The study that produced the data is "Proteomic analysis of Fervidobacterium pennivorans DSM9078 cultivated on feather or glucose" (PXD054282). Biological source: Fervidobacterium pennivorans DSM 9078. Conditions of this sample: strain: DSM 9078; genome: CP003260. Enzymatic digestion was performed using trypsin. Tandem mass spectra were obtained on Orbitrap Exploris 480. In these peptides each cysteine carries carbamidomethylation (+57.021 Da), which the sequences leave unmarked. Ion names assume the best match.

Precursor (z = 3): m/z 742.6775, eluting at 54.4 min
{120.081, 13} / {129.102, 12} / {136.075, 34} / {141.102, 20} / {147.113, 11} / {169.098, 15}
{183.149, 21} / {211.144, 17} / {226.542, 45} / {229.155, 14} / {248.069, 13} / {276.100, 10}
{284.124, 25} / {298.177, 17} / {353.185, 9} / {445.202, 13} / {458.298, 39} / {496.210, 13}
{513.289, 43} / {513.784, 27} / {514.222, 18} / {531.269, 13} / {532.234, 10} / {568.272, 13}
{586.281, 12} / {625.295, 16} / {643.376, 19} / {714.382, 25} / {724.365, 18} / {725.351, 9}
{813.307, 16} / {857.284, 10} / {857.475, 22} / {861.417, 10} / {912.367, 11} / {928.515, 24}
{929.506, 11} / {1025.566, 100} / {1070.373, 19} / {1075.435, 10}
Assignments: 147.113 y1, 458.298 y4, 643.376 y6, 857.475 y8, 928.515 y9, 1025.566 y10, 513.289 y10^2+, 857.284 b8, 129.102 y1-18, 1070.373 b11-18, 141.102 internal PA-28, 169.098 internal PA, 183.149 internal IP-28, 211.144 internal IP, 284.124 internal PAD, 298.177 internal SIP, 568.272 internal PADVGQ, 136.075 imm Y
Proposed peptides:
#1 GQGM(ox)CGSYSGSIPADVGQPTIK (0.90)
Mass error: +0.6 ppm; Share of listed intensity explained: 58%; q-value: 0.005; Source protein: Zn-dependent protease-like protein (Ferpe_1909, H9UEL5); Location: 433-454; Species: Fervidobacterium pennivorans; Neutral mass: 2225.011 Da; Residues the ladder does not order: G1-Y8, S9-I12, D15-V16, G17-Q18, P19-I21